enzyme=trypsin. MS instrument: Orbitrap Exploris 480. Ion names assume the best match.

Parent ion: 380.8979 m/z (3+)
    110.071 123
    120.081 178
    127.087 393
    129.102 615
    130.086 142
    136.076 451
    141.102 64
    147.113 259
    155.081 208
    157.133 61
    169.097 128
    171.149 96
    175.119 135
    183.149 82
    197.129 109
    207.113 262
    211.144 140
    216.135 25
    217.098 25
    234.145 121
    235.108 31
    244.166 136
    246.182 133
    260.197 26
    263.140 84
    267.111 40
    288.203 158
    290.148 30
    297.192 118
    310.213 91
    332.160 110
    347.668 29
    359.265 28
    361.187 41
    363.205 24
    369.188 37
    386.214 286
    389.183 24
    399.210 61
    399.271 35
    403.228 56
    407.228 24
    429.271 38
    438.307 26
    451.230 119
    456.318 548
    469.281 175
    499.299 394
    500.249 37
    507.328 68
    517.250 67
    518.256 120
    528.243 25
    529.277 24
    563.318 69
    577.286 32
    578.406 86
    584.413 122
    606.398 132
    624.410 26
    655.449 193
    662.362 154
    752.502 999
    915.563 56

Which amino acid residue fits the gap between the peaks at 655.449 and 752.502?
For a gap of 97.053, the match is proline (P), with residue mass 97.053.

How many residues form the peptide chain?
Residues: 11.

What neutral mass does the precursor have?
M = (m/z − 1.00728) × 3 = 1139.672 Da.

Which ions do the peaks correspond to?
752.502 is y7, 129.102 is y1-H2O, 456.318 is y4, 136.076 is Y immonium, 127.087 is a2, 207.113 is int AY-CO, 147.113 is y1, 155.081 is b2, 655.449 is y6, 130.086 is y1-NH3, 211.144 is int PI, 246.182 is y2, 606.398 is int PAKPIV, 169.097 is int PA, 584.413 is y5, 297.192 is int PAK, 332.160 is int PAY, 310.213 is int PIV, 183.149 is int PI-CO, 507.328 is int PAKPI, 141.102 is int PA-CO, 915.563 is y8, 361.187 is a4, 500.249 is int PAYPA, 235.108 is int AY, 359.265 is y3, 438.307 is y4-H2O, 389.183 is b4

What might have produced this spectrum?
GPAYPAKPIVK (firm)

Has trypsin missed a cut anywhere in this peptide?
None were missed.

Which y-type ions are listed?
y1, y2, y3, y4, y5, y6, y7 and y8.